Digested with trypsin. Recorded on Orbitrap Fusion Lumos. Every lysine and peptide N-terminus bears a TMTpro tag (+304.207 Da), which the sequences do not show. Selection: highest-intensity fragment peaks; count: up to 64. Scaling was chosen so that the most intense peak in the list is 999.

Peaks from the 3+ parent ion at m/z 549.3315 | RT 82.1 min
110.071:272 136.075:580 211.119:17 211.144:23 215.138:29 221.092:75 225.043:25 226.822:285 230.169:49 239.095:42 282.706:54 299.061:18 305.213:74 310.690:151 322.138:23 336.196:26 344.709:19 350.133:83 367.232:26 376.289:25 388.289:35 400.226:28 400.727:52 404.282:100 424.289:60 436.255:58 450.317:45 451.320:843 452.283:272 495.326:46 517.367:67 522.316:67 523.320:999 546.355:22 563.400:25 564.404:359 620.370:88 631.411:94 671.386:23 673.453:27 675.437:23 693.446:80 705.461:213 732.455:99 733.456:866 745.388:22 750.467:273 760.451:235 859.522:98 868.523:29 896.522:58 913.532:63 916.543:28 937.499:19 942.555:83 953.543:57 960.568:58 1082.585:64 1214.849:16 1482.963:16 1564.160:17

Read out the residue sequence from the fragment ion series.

The precursor is at m/z 549.3315, its charge is 3+, and its neutral mass is 1644.973 Da.

y series, read from the C-terminus, beginning at water plus a proton (19.018):
y1 451.320: +432.302 = K(+304.21)
y2 564.404: +113.084 = L/I
y3 693.446: +129.042 = E
y4 750.467: +57.021 = G
y5 913.532: +163.065 = Y
From the final y ion to the whole peptide (MH+): 732.45 = an unassigned stretch

Reading the b ions from the N-terminus, with a proton (1.007) as the start:
b1 452.283: +451.276 = F with the terminal +304.21
b2 523.320: +71.037 = A
b3 620.370: +97.050 = P
b4 733.456: +113.086 = L/I
b5 896.522: +163.066 = Y
b6 953.543: +57.021 = G
b7 1082.585: +129.042 = E
Remainder from the last b ion to MH+ minus water: 545.38 = possibly K(+304.21) + L/I (order not shown)

The matched peptide is FAPLYGELK, calculated mass 1644.974 Da. Caveat: nothing in these steps tells L from I.

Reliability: 99%
Peak assignments: 136.075 -> Imm-Y | 211.144 -> int(PL) | 221.092 -> int(YG) | 282.706 -> y2++ | 305.213 -> whole tag | 350.133 -> int(YGE) | 424.289 -> a1 | 451.320 -> y1 | 452.283 -> b1 | 495.326 -> a2 | 523.320 -> b2 | 564.404 -> y2 | 620.370 -> b3 | 675.437 -> y3-H2O | 693.446 -> y3 | 705.461 -> a4 | 732.455 -> y4-H2O | 733.456 -> b4 | 750.467 -> y4 | 868.523 -> a5 | 896.522 -> b5 | 913.532 -> y5 | 953.543 -> b6 | 1082.585 -> b7